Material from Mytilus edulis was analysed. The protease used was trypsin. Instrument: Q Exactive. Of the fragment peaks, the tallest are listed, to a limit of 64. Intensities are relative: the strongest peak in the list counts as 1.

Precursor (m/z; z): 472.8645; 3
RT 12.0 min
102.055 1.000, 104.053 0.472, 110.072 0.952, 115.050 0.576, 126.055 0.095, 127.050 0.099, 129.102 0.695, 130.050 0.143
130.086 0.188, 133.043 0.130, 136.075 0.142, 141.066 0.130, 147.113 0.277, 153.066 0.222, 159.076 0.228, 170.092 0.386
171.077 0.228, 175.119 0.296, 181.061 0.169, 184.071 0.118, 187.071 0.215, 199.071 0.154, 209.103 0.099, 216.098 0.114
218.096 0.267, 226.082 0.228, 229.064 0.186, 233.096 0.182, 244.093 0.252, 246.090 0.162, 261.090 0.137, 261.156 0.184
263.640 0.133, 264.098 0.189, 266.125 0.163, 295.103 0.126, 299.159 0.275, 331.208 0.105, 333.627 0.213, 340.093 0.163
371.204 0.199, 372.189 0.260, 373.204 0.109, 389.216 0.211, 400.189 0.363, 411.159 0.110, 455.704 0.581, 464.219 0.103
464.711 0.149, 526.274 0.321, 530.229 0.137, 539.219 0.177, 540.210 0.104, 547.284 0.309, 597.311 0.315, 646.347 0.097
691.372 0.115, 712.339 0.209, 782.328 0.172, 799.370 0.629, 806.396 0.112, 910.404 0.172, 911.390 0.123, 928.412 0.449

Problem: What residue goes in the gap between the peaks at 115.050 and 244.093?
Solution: The spacing comes out at 129.043. That corresponds to glutamate (E), residue mass 129.043.

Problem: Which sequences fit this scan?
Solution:
- GGENMESDAHQNK, firm, 99%

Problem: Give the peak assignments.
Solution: 102.055 [Imm-E] | 104.053 [Imm-M] | 110.072 [Imm-H] | 115.050 [b2] | 129.102 [y1-H2O] | 130.086 [y1-NH3] | 147.113 [y1] | 159.076 [int(GE-CO)] | 187.071 [int(GE)] | 209.103 [int(AH)] | 216.098 [a3] | 218.096 [int(NM-CO)] | 226.082 [b3-H2O] | 233.096 [int(ME-CO)] | 244.093 [b3] | 246.090 [int(NM)] | 261.090 [int(ME)] | 261.156 [y2] | 263.640 [y4++] | 266.125 [int(HQ)] | 299.159 [y5++] | 371.204 [y3-H2O] | 372.189 [y3-NH3] | 389.216 [y3] | 400.189 [y7++] | 455.704 [y8-H2O++] | 464.711 [y8++] | 526.274 [y4] | 530.229 [y9++] | 597.311 [y5] | 712.339 [y6] | 799.370 [y7] | 910.404 [y8-H2O] | 911.390 [y8-NH3] | 928.412 [y8]